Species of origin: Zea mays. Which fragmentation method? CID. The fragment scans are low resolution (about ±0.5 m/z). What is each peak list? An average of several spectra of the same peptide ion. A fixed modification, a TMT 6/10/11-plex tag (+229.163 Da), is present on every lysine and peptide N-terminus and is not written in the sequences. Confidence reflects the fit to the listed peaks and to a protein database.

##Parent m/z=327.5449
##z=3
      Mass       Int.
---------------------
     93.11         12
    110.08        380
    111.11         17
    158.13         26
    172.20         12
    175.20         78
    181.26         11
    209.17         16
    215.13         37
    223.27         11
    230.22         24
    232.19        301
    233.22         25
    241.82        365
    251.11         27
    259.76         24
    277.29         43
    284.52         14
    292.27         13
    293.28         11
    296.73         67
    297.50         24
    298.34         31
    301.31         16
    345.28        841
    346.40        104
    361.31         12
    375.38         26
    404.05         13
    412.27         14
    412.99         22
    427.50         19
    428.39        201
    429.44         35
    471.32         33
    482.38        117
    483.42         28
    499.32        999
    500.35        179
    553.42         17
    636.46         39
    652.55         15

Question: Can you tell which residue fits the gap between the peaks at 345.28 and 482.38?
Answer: A difference of 137.10 is observed; it matches histidine (H), residue mass 137.06.

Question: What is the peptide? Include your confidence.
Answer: VVAHLGR
Conf.: 99%

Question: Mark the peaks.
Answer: 110.08 (H immonium), 158.13 (y(1)-NH3+), 175.20 (y(1)+), 215.13 (y(2)-NH3+), 232.19 (y(2)+), 241.82 (y(4)++), 277.29 (y(5)++), 345.28 (y(3)+), 375.38 (b(5)++), 428.39 (b(2)+), 429.44 (b(2)+ 13C), 471.32 (a(3)+), 482.38 (y(4)+), 483.42 (y(4)+ 13C), 499.32 (b(3)+), 500.35 (b(3)+ 13C), 636.46 (b(4)+)

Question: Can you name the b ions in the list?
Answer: b2, b3, b4 and b5.